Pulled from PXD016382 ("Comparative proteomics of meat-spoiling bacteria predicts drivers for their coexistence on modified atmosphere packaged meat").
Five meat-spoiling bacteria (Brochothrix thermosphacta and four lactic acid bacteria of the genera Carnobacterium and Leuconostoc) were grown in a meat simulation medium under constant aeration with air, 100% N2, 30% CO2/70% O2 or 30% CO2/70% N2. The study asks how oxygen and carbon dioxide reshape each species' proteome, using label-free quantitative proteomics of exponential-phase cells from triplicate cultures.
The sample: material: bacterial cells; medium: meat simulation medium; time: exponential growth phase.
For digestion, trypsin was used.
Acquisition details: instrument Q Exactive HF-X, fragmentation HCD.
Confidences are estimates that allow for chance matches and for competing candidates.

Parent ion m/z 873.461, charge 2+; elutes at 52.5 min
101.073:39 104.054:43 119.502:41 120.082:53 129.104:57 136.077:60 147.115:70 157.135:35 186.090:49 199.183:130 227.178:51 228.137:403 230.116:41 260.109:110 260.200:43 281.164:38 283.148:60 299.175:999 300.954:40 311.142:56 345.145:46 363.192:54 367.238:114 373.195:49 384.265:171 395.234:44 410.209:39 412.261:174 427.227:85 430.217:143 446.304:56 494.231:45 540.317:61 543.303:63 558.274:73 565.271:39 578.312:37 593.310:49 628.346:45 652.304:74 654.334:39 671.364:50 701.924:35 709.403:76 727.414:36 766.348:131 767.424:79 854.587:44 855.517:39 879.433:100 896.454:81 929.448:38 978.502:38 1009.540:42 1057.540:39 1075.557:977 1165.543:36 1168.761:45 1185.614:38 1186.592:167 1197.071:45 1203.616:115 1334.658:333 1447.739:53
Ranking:
- LNAIMQPVINSAMTDK (99%)
Modified residues: none
Molecular formula: C74H128N20O24S2
Share of listed intensity explained: 73%
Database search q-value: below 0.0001
Measured neutral mass: 1744.907 Da
Annotated peaks:
- 299.18: b3
- 1075.56: y10
- 228.14: b2
- 1334.66: y12
- 412.26: b4
- 384.27: a4
- 1186.59: y11-NH3
- 430.22: internal NAIM
- 766.35: y7
- 1203.62: y11
- 260.11: internal MQ
- 879.43: y8
- 652.30: y6
- 147.12: y1
- 543.30: b5
- 129.10: y1-H2O
- 363.19: y3
- 1447.74: y13
- 671.36: b6
- 186.09: internal NA
- 593.31: y11-H2O^2
- 373.20: internal IMQ
- 494.23: y4
- 395.23: b4-NH3
- 104.05: imm(M)
- 565.27: y5
- 654.33: b6-NH3
- 101.07: imm(Q)
- 1057.54: y10-H2O
- 978.50: y9
- 1185.61: y11-H2O
- 281.16: b3-H2O